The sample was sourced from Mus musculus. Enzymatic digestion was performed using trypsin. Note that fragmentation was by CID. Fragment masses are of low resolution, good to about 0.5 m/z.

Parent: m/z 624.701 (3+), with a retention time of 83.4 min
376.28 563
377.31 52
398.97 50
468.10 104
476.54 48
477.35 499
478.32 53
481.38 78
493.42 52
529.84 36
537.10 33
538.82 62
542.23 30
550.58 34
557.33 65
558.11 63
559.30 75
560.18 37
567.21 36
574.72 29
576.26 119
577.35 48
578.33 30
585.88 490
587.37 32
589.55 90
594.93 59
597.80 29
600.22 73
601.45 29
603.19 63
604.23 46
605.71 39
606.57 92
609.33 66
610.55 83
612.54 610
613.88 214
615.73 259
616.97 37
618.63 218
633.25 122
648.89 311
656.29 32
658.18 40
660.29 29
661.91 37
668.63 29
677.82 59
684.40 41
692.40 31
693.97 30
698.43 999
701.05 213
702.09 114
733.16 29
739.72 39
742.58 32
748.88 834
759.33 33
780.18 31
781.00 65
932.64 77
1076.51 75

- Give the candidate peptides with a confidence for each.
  {"(tmt)-YLATIGIDYGVTK(tmt)": 0.99}

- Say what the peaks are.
    698.43 b11++
  748.88 b12++
  376.28 y1
  477.35 y2
  618.63 parent-H2O+++
  633.25 y4
  576.26 y3
  1076.51 b8
  377.31 y1 iso1
  660.29 b4-H2O
  597.80 y9++

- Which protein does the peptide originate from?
  DnaJ homolog subfamily C member 27 (Dnajc27, Q8CFP6), residues 45 to 57.

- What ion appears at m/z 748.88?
  Assignment for m/z 748.88: b12++, i.e. the first 12 residues (YLATIGIDYGVT), charge 2+.